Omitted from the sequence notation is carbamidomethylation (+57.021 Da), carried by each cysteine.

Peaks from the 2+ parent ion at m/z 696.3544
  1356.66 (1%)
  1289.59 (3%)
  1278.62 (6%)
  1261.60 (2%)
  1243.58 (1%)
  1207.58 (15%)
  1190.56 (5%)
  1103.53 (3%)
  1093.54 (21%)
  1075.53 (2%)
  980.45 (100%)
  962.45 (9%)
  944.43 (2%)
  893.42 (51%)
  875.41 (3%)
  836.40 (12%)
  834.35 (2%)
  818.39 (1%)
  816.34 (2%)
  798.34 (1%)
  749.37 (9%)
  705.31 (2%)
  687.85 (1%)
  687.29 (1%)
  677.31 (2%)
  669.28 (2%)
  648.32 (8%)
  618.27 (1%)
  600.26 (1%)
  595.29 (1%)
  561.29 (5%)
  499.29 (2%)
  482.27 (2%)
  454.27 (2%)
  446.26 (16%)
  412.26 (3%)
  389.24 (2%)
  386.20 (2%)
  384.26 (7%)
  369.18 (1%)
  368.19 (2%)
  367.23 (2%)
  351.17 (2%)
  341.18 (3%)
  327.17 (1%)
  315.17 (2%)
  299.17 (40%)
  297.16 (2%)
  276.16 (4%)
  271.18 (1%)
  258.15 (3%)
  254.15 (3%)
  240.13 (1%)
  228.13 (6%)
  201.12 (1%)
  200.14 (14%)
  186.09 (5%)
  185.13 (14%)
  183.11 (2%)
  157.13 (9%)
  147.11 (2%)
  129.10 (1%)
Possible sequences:
- LANLSGSTSDGLEK [99%]
Modified residues: none; Monoisotopic mass: 1390.6940 Da; Precursor mass error: +0.2 ppm; Explained intensity: 90%; Cleavages seen: 13 of 13; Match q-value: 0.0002; From protein: Cystathionine beta-synthase (LOC113504890, A0A7E5WSQ6); Position in protein: 427-440; Species: Trichoplusia ni; Precursor neutral mass: 1390.694 Da; Stretches of unproven order: none
Peak annotations: y1-18 = 129.10, y1 = 147.11, a2 = 157.13, internal LS-18 = 183.11, b2 = 185.13, internal AN = 186.09, internal NL-28 = 200.14, internal LS = 201.12, internal NL = 228.13, y2-18 = 258.15, a3 = 271.18, y2 = 276.16, internal NLS-18 = 297.16, b3 = 299.17, internal NLS = 315.17, a4 = 384.26, internal ANLS = 386.20, y3 = 389.24, b4 = 412.26, y4 = 446.26, b5-17 = 482.27, b5 = 499.29, y5 = 561.29, y12-18(2+) = 595.29, y6 = 648.32, parent-17(2+) = 687.85, y7 = 749.37, y8-18 = 818.39, y8 = 836.40, y9-18 = 875.41, y9 = 893.42, y10-18 = 962.45, y10 = 980.45, y11-18 = 1075.53, y11 = 1093.54, y12-17 = 1190.56, y12 = 1207.58, y13-17 = 1261.60, y13 = 1278.62

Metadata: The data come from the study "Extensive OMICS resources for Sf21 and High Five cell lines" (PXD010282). The study's record names Spodoptera frugiperda and Trichoplusia ni. Sample conditions: strain: High Five; material: cells; extract: tryptic peptides, high pH reversed-phase prefractionated; method: MaxQuant Andromeda peak list, HCD FTMS. Digested with trypsin. Note that fragments of known charge are reported as if singly charged.